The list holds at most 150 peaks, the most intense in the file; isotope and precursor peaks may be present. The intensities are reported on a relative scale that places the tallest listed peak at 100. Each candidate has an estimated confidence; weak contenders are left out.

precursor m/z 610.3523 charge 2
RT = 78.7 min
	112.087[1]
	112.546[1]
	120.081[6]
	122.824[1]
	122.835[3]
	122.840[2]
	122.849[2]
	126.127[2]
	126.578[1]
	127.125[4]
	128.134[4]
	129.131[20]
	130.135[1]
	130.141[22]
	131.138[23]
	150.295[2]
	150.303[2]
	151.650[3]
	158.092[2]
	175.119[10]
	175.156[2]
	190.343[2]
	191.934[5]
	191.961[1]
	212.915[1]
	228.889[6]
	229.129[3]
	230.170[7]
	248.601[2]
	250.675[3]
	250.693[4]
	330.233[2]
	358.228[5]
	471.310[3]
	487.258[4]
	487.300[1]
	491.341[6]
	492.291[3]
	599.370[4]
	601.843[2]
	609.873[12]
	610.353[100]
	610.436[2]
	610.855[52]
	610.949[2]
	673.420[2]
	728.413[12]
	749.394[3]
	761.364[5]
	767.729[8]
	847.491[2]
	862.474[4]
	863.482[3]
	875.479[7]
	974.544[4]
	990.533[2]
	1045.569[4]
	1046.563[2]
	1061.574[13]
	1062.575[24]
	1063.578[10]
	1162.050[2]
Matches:
1. (tmt)-QLQEFVAR: secure
PTMs: a TMT 6/10/11-plex tag on the N-terminus
Formula: C52[13C]4H91N14[15N]O15
Explained intensity: 69%
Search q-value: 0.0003
Measured neutral mass: 1218.690 Da
Order not shown by the fragments: none
Peak identities:
m/z 175.12: y1
m/z 492.29: y4
m/z 749.39: y6
m/z 862.47: y7
m/z 358.23: b1
m/z 471.31: b2
m/z 599.37: b3
m/z 728.41: b4
m/z 875.48: b5
m/z 974.54: b6
m/z 158.09: y1-NH3
m/z 229.13: y2-NH3
m/z 330.23: a1
m/z 601.84: precursor-NH3++
m/z 610.35: precursor++
m/z 112.09: imm R-NH3
m/z 120.08: imm F
m/z 230.17: tag ion
m/z 126.13: tag reporter
m/z 127.13: tag reporter
m/z 128.13: tag reporter
m/z 129.13: tag reporter
m/z 130.14: tag reporter
m/z 130.14: tag reporter
m/z 131.14: tag reporter
m/z 610.86: precursor++ 13C
m/z 863.48: y7 13C

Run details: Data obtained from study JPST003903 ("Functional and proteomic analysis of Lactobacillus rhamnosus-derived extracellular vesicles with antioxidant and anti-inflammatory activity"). Sample species: Lacticaseibacillus rhamnosus. Recorded for this sample: strain: BS-Pro-8 (KCTC 15876BP); material: bacterial vesicles (extracellular vesicles and cell-derived vesicles, pooled); method: TMT 6-plex, nano-LC C18, Orbitrap Exploris 480; tmt channels: extracellular vesicles and cell-derived vesicles. The digest was prepared with trypsin. Ions fragmented via HCD.